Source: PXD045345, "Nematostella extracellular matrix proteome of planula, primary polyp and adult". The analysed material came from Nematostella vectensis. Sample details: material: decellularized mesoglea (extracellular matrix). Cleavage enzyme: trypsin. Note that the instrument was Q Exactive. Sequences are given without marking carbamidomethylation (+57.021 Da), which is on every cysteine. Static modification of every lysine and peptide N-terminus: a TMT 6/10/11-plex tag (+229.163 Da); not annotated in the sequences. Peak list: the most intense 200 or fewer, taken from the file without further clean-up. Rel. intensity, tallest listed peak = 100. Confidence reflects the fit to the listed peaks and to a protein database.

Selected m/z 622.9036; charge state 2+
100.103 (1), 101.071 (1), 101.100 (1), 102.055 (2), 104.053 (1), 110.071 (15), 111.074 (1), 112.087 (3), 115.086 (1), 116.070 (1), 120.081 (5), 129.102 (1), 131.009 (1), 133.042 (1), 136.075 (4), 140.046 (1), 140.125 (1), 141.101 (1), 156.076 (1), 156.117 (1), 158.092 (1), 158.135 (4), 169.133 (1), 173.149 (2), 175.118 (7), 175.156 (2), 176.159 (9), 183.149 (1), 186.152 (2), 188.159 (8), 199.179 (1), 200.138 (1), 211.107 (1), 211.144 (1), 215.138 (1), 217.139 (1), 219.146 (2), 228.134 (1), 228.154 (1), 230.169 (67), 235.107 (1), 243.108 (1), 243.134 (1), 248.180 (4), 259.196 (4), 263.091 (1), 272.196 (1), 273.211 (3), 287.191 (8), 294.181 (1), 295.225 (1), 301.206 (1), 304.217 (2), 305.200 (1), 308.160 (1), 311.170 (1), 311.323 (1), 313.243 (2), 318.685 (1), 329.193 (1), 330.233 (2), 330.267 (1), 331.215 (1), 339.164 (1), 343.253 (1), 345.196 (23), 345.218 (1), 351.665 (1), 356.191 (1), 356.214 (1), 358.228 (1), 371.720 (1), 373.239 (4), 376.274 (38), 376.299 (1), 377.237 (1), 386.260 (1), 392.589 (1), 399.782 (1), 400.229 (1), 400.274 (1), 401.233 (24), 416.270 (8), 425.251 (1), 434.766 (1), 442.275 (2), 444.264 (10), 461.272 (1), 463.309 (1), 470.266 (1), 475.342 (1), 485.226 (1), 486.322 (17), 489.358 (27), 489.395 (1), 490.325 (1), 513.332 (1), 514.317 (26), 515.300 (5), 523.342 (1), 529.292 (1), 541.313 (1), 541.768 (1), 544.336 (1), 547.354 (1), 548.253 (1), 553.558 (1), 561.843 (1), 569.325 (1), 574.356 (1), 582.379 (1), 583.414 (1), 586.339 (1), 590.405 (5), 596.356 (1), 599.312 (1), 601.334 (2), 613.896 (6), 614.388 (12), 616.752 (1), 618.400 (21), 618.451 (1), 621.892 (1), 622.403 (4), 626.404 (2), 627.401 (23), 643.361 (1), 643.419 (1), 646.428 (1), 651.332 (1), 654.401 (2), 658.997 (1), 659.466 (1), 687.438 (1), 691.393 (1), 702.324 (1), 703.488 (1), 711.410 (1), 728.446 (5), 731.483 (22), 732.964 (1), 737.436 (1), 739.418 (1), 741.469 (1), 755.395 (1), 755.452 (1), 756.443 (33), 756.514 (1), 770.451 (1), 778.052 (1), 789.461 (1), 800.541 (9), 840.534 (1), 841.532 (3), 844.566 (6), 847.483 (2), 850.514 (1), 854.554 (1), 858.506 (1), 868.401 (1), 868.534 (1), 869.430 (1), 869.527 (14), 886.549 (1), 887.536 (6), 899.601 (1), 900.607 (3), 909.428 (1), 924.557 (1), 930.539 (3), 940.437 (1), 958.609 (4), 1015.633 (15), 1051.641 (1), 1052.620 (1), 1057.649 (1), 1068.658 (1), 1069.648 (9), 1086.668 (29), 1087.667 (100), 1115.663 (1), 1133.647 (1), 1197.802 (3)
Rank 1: GNIIELK (95%)
Modified residues: only the fixed ones
Chemical formula: C51[13C]8H103N11[15N]2O15
Precursor mass error: +1.7 ppm
Share of listed intensity explained: 47%
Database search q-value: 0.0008
Peaks accounted for: 102.06 imm. E, 200.14 NI-28 internal, 215.14 IE-28 internal, 228.13 NI internal, 230.17 tag ion, 243.13 IE internal, 259.20 a1, 287.19 b1, 356.21 IIE internal, 373.24 a2, 376.27 y1, 401.23 b2, 486.32 a3, 489.36 y2, 514.32 b3, 613.90 precursor-18^2+, 614.39 precursor-17^2+, 618.40 y3, 627.40 b4, 728.45 a5, 731.48 y4, 739.42 b5-17, 756.44 b5, 841.53 a6, 844.57 y5, 869.53 b6, 958.61 y6